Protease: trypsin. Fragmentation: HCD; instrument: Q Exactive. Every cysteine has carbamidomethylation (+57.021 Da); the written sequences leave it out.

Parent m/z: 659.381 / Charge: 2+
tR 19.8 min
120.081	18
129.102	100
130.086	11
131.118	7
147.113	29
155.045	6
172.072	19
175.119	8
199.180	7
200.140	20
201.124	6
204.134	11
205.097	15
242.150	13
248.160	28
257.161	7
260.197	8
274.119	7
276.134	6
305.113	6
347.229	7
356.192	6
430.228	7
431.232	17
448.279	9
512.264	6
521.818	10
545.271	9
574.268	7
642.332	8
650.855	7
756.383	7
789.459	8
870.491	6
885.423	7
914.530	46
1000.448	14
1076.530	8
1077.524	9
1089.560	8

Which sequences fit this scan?
FGAKPQQITVTK (confidence 0.99)

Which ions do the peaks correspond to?
147.113 y1 +K, 248.160 y2 +T, 347.229 y3 +V, 448.279 y4 +T, 914.530 y8, 521.818 y9^2 +K, 205.097 b2 +FG, 276.134 b3 +A, 870.491 b8, 129.102 y1-H2O, 130.086 y1-NH3, 257.161 internal-GAK, 120.081 immonium F